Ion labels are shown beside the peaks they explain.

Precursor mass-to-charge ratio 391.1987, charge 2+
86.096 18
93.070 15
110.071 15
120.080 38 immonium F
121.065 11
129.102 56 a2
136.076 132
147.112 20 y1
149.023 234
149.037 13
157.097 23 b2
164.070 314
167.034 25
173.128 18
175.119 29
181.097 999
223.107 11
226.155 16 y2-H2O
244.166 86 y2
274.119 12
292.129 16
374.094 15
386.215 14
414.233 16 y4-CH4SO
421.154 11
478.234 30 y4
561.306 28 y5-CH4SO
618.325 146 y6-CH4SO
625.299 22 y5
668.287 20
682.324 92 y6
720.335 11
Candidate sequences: {"VGFSM[+15.9949]PK": "90%"}
Molecular formula: C35H56N8O10S; Calculated monoisotopic mass: 780.3840 Da; Share of listed intensity explained: 23%; Backbone bonds with an ion: 5 of 6; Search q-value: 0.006; Precursor neutral mass: 780.383 Da; Stretches of unproven order: S4-M5

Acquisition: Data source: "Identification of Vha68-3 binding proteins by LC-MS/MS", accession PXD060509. Taxon: Drosophila melanogaster. The sample: strain: S2 cell line; material: cells; extract: anti-HA immunoprecipitate, in-gel digest. Cleaved with trypsin. Source instrument: Orbitrap Fusion Lumos. The software merged each recognised isotope cluster into one peak at charge 1.